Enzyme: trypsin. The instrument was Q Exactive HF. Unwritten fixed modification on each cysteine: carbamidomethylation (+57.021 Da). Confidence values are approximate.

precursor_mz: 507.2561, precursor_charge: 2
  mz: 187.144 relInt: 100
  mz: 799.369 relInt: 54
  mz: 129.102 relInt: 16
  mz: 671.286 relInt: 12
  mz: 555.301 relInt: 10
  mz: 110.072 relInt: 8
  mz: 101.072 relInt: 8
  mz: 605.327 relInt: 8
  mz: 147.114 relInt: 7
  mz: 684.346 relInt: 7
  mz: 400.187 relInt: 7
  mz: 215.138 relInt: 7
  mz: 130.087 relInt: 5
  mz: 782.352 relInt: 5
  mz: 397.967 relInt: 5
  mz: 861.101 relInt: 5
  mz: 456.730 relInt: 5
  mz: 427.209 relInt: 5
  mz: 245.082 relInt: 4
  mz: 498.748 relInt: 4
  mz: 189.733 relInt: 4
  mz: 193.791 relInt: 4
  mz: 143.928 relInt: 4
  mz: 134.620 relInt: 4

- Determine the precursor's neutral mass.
  Taking the proton mass 1.00728 off the m/z and then multiplying by 2 gives 1012.498 Da.

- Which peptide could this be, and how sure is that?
  TLDEHRDK (99%)

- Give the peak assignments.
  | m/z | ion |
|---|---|
| 147.114 | y1 |
| 555.301 | y4 |
| 684.346 | y5 |
| 799.369 | y6 |
| 400.187 | y6²⁺ |
| 456.730 | y7²⁺ |
| 215.138 | b2 |
| 129.102 | y1-H2O |
| 130.087 | y1-NH3 |
| 782.352 | y6-NH3 |
| 187.144 | a2 |
| 498.748 | parent-NH3²⁺ |
| 110.072 | imm. H |